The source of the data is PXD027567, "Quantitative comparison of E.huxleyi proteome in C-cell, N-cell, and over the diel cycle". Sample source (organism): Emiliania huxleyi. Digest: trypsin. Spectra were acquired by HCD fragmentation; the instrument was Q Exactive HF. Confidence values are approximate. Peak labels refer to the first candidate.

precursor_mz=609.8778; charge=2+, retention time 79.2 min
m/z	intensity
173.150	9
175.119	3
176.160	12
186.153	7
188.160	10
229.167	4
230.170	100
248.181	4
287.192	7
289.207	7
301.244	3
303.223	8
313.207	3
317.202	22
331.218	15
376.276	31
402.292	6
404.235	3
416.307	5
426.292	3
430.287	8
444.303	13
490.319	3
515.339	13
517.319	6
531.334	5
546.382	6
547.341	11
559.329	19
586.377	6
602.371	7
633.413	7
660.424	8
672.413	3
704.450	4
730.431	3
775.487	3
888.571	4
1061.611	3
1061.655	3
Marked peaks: {"y(1)": 376.276, "y(2)": 490.319, "y(3)": 547.341, "y(4)": 660.424, "b(1)": 317.202, "b(2)": 430.287, "b(3)": 559.329, "b(4)": 672.413, "a(1)": 289.207, "a(2)": 402.292, "a(3)": 531.334, "tag ion": 230.170}
Peptide candidates: {"[TMT6plex]-SIEIGNK[TMT6plex]": "99%"}
Molecular formula: C48[13C]8H97N11[15N]2O16; Mass error: +2.1 ppm; Share of listed intensity explained: 56%; Cleavages seen: 6 of 6; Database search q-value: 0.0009; Precursor neutral mass: 1217.741 Da
Further peaks fit a co-eluting peptide: [TMT6plex]-TLAASGIK[TMT6plex], charge 2, m/z 609.90; its peaks: b(2) 444.303, b(3) 515.339, y(3) 546.382, b(4) 586.377, y(4) 633.413, y(5) 704.450, b(6) 730.431, y(6) 775.487, y(7) 888.571